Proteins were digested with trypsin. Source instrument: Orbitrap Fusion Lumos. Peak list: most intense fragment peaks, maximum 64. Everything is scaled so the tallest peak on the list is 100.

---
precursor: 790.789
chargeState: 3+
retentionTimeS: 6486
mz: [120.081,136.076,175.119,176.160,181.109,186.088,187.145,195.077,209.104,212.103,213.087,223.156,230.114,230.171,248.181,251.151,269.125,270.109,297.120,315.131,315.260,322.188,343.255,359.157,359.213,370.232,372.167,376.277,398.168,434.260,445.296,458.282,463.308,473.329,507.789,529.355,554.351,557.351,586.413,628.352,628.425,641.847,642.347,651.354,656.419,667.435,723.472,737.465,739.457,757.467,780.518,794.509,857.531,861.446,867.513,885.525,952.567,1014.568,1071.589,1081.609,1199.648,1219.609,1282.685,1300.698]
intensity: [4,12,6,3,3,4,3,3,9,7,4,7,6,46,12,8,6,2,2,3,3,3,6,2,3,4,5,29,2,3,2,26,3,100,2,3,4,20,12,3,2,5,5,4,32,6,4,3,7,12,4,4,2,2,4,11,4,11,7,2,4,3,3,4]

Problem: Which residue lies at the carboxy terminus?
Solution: Lysine, symbol K.

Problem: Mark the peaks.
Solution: 376.277 (y1 +K[TMT6plex]), 473.329 (y2 +P), 586.413 (y3 +L), 723.472 (y4 +H), 794.509 (y5 +A), 343.255 (b1 +[TMT6plex]-L), 458.282 (b2 +D), 557.351 (b3 +V), 656.419 (b4 +V), 757.467 (b5 +T), 885.525 (b6 +Q), 1014.568 (b7 +E), 1071.589 (b8 +G), 1199.648 (b9 +Q), 1300.698 (b10 +T), 739.457 (b5-H2O), 867.513 (b6-H2O), 1282.685 (b10-H2O), 315.260 (a1), 529.355 (a3), 628.425 (a4), 857.531 (a6), 181.109 (internal AH-CO), 186.088 (internal GQ), 209.104 (internal AH), 212.103 (internal TQ-H2O), 223.156 (internal HL-CO), 230.114 (internal TQ), 251.151 (internal HL), 297.120 (internal QEG-H2O), 315.131 (internal QEG), 322.188 (internal AHL), 359.157 (internal TQE), 372.167 (internal YAH), 136.076 (immonium Y), 230.171 (cleaved tag)

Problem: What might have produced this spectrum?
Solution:
- [TMT6plex]-LDVVTQEGQTLYAHLPK[TMT6plex] (confidence 99%)
Probable second peptide in the scan: [TMT6plex]-PGGLLLGDEAPNFEANTTIGR (3+, m/z 791.09): 175.119 (y1), 554.351 (b4), 667.435 (b5), 780.518 (b6), 861.446 (y8), 952.567 (b8), 1081.609 (b9), 1219.609 (y11)